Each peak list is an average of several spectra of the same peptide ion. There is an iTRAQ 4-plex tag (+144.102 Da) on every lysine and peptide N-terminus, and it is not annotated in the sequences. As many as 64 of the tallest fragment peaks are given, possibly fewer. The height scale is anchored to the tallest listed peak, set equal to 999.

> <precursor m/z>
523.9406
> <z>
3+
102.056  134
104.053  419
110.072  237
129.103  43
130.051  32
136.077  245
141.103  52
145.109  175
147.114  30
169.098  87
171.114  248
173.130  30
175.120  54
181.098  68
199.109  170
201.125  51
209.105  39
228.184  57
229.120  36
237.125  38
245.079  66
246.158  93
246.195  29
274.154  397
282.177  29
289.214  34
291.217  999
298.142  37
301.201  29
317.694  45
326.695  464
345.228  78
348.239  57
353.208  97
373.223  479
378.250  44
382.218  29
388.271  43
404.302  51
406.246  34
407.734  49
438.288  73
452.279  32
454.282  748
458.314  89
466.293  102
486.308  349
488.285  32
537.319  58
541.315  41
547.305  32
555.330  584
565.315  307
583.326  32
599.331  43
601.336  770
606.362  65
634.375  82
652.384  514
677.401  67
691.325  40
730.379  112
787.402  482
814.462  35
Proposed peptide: EVLDEGMPTYK, probability 0.99
Mods: only the fixed ones
Intensity explained: 79%
Order not fixed by the main ion series: none
Peak labels: imm(E) at 102.056; imm(M) at 104.053; imm(Y) at 136.077; cleaved tag at 145.109; int. PT-CO at 171.114; int. PT-H2O at 181.098; int. PT at 199.109; int. LD-CO at 201.125; int. LD at 229.120; int. DE at 245.079; a1 at 246.158; b1 at 274.154; y1 at 291.217; y4-H2O²⁺ at 317.694; y4²⁺ at 326.695; a2 at 345.228; b2 at 373.223; y2 at 454.282; a3 at 458.314; b3 at 486.308; y3-H2O at 537.319; y3 at 555.330; b4-H2O at 583.326; b4 at 601.336; y4-H2O at 634.375; y4 at 652.384; b5 at 730.379; b6 at 787.402

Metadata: The sample was sourced from Plasmodium falciparum. For these spectra the fragmentation method was HCD.